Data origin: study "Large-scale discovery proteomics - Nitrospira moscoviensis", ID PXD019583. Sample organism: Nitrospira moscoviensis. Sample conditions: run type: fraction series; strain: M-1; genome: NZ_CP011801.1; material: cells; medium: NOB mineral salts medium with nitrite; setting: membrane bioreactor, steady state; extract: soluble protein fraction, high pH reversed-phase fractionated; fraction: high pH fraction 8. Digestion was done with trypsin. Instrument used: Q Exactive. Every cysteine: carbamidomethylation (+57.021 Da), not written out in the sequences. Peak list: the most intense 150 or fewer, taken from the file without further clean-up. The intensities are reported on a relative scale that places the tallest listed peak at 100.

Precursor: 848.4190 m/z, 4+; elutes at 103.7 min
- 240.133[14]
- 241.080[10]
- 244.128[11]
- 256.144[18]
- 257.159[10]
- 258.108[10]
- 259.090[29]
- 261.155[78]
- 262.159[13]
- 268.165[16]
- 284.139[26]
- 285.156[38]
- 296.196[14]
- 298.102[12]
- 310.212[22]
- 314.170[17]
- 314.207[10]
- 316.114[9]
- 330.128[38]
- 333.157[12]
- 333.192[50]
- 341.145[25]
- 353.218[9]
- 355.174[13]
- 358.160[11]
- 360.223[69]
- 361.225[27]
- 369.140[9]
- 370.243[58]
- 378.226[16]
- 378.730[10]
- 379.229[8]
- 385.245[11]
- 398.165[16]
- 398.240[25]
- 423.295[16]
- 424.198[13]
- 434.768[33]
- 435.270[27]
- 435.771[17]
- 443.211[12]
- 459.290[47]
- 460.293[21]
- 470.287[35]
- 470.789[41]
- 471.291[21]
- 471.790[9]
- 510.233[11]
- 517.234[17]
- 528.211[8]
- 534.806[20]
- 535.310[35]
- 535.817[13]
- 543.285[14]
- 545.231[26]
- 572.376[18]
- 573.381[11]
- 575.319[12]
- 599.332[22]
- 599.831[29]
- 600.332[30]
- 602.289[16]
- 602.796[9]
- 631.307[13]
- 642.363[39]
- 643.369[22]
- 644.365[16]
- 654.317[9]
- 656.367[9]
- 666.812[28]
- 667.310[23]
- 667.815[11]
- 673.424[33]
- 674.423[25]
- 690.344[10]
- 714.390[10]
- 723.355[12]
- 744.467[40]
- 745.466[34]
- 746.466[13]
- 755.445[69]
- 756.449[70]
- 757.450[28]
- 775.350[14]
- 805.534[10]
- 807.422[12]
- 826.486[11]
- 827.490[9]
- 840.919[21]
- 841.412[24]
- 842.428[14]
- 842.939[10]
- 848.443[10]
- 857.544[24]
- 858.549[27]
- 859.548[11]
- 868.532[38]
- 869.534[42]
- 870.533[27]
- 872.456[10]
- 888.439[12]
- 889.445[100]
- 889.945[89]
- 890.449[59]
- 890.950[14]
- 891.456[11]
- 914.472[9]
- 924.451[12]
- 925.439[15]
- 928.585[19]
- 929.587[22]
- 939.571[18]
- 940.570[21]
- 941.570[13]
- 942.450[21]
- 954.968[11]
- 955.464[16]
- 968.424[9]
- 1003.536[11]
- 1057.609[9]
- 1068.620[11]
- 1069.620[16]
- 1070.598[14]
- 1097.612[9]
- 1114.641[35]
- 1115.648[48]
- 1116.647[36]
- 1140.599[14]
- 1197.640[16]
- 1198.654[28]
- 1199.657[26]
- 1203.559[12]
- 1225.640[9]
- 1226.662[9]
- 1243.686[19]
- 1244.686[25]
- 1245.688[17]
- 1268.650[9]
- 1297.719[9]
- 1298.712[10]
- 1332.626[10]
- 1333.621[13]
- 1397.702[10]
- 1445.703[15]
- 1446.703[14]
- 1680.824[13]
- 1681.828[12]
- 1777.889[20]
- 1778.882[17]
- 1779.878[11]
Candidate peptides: {"GGIGLPNEGFPWASVMPPWEQHLTVDEIWK": "90%"}
PTMs: none
Chemical formula: C159H228N38O43S
Precursor error: -2.2 ppm
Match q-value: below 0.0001
Source protein: Putative monohem cytochrome c (NITMOv2_3641, A0A0K2GGE8)
Residues: 299-328
Residues the ladder does not order: G1-G4, P6-V15, P18-W19, L23-V25, E27-I28, W29-K30
Ions assigned:
  333.19 y2
  575.32 y4
  690.34 y5
  1003.54 y8
  1140.60 y9
  1268.65 y10
  1397.70 y11
  1680.82 y13
  840.92 y13++
  1777.89 y14
  889.45 y14++
  954.97 y15++
  285.16 b4
  398.24 b5
  872.46 y7-H2O
  924.45 b10-H2O
  925.44 b10-NH3
  257.16 a4
  370.24 a5
  889.95 y14++ isotope
  890.45 y14++ 2nd isotope
  890.95 y14++ 3rd isotope
  955.46 y15++ isotope
  1681.83 y13 isotope
  1778.88 y14 isotope
  1779.88 y14 2nd isotope
Further peaks fit a co-eluting peptide: M(+15.99)GKPLVIIAEEVEGEALATLVVNK, charge 3, m/z 847.14; its peaks: y2 261.16, b3 333.16, y3 360.22, y4 459.29, y5 572.38, b6 642.36, y6 673.42, b7 755.45, y8 857.54, b8 868.53, y9 928.59, b9 939.57, y11 1114.64, y12 1243.69